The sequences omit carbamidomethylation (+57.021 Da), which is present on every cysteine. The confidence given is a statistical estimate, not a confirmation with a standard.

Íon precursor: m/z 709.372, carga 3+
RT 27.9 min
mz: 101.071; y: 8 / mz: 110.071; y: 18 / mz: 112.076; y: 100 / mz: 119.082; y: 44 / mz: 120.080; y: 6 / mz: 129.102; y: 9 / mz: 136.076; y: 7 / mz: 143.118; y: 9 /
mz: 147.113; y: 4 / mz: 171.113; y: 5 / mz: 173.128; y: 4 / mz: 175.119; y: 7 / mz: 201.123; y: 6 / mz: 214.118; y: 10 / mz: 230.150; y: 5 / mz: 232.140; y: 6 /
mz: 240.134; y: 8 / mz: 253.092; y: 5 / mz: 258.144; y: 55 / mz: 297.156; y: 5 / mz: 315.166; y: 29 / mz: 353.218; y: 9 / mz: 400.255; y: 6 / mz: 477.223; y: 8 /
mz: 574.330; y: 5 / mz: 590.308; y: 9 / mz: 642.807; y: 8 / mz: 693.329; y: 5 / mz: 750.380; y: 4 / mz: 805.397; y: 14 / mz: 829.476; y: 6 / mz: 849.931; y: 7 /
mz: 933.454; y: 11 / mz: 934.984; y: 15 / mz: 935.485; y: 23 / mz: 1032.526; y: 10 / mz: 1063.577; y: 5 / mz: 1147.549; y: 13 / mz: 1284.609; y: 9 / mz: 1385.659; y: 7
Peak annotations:
m/z 175.119: y1 +R
m/z 232.140: y2 +G
m/z 477.223: y4 +NM
m/z 590.308: y5 +L
m/z 805.397: y7 +SQ
m/z 933.454: y8 +Q
m/z 1032.526: y9 +V
m/z 1147.549: y10 +D
m/z 1284.609: y11 +H
m/z 642.807: y11^2
m/z 1385.659: y12 +T
m/z 693.329: y12^2
m/z 849.931: y15^2 +SIL
m/z 934.984: y17^2 +GL
m/z 258.144: b2 +TK[Formyl]
m/z 315.166: b3 +G
m/z 240.134: b2-H2O
m/z 297.156: b3-H2O
m/z 230.150: a2
m/z 143.118: int GL-CO
m/z 171.113: int GL
m/z 173.128: int LS-CO
m/z 201.123: int LS
m/z 214.118: int K[Formyl]G
m/z 253.092: int HD
m/z 101.071: imm(Q)
m/z 110.071: imm(H)
m/z 935.485: y17^2+i
Assignment: TK[Formyl]GLSILTHDVQSQLNMGR
Probability: 0.70
Runners-up: [Formyl]-TKGLSILTHDVQSQLNMGR (0.10); T[Formyl]KGLSILTHDVQSQLNMGR (0.05)
Same sequence; the site is what is uncertain.
From protein: Talin rod domain-containing protein 1 (TLNRD1, Q9H1K6)

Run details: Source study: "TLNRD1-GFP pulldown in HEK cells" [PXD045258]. Taxon: Homo sapiens. Conditions of this sample: strain: HEK293T; material: cell lysate; genotype: transient expression of GFP-TLNRD1; treatment: GFP-TLNRD1 bait; medium: DMEM with 10% fetal bovine serum; extract: GFP-Trap pulldown. Protein cleavage by trypsin. Instrument: Orbitrap Fusion Lumos (fragmentation by HCD).